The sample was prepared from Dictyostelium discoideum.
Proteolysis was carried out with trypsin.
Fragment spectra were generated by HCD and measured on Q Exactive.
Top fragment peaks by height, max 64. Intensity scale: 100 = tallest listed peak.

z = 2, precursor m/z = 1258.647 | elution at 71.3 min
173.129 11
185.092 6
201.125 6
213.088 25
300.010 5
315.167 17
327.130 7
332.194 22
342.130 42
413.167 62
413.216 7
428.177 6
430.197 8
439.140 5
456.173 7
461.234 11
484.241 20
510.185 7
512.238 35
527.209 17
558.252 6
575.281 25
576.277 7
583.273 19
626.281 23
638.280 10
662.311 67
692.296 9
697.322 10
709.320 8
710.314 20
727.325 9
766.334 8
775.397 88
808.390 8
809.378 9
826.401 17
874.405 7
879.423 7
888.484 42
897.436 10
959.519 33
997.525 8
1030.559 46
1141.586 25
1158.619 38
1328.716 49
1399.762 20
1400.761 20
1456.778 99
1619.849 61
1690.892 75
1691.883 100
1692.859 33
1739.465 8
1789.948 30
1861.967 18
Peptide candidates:
1. SINPDEAVAYGAAVQAAILSNEGGAK (0.98)
Formula: C108H174N30O39
Bond coverage: 17 of 25
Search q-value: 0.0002
Assigned peaks:
| m/z | ion |
|---|---|
| 173.129 | a2 |
| 185.092 | internal-PD-CO |
| 201.125 | b2 |
| 213.088 | internal-PD |
| 315.167 | b3 |
| 327.130 | internal-NPD |
| 332.194 | y4 |
| 342.130 | internal-PDE |
| 413.167 | internal-PDEA |
| 456.173 | internal-NPDE |
| 461.234 | y5 |
| 512.238 | internal-PDEAV |
| 558.252 | y6-NH3 |
| 575.281 | y6 |
| 583.273 | internal-PDEAVA |
| 638.280 | b6-H2O |
| 662.311 | y7 |
| 709.320 | b7-H2O |
| 727.325 | b7 |
| 775.397 | y8 |
| 808.390 | b8-H2O |
| 809.378 | b8-NH3 |
| 826.401 | b8 |
| 879.423 | b9-H2O |
| 888.484 | y9 |
| 897.436 | b9 |
| 959.519 | y10 |
| 1030.559 | y11 |
| 1141.586 | y12-NH3 |
| 1158.619 | y12 |
| 1328.716 | y14 |
| 1399.762 | y15 |
| 1400.761 | y15 isotope |
| 1456.778 | y16 |
| 1619.849 | y17 |
| 1690.892 | y18 |
| 1691.883 | y18 isotope |
| 1789.948 | y19 |